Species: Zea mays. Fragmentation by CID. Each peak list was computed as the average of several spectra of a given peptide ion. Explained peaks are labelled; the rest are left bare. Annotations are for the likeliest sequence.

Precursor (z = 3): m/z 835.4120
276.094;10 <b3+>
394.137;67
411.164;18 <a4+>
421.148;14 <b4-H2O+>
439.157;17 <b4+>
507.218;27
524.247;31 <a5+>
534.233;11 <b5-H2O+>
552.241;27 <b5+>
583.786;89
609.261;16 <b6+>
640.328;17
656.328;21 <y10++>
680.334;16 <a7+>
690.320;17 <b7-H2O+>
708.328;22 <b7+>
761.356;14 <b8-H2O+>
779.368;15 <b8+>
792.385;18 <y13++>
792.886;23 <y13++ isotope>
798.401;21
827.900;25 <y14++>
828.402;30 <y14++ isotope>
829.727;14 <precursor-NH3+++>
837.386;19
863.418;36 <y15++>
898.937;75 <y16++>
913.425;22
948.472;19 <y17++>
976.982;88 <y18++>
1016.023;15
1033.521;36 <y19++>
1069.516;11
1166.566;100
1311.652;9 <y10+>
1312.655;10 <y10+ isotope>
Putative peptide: MGSYLGVAAASANPPHFIHLC(+57.02)YK
Posterior probability: 90%
Alternatives: none
Mods: carbamidomethylation on C21 | Formula: C114H170N30O30S2 | Monoisotopic mass: 2503.2141 Da